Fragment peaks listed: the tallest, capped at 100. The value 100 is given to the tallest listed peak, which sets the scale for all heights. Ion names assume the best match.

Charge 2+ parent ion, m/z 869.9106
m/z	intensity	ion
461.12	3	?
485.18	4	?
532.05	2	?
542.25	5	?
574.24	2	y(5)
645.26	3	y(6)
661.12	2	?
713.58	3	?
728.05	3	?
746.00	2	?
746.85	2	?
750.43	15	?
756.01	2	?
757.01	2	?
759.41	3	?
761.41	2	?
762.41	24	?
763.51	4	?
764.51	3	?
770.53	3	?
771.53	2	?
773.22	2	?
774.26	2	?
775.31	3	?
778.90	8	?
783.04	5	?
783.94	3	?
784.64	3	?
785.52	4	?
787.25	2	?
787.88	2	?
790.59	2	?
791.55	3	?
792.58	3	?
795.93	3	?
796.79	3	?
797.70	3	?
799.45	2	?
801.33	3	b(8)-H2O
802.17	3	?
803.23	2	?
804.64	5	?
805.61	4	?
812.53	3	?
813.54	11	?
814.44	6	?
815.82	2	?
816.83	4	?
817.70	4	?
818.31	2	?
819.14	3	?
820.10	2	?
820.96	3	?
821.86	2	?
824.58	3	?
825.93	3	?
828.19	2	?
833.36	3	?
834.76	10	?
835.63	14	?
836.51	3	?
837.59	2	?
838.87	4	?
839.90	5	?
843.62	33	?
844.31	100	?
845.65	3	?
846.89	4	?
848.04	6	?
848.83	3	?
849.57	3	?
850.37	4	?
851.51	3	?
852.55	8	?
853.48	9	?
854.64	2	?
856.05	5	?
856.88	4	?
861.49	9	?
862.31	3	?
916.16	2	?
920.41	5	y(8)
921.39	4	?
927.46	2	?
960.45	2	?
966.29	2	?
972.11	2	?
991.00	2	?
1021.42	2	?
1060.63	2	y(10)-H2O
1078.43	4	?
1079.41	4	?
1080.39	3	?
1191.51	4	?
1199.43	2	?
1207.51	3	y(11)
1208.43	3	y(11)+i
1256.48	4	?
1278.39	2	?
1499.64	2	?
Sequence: TSDDIESAFQALAE(+57.02)GK (0.35); else other (0.65)
Observed mass: 1737.807 Da

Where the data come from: The digestion used trypsin. The method of fragmentation was CID. Expect fragment mass errors of up to 0.5 m/z.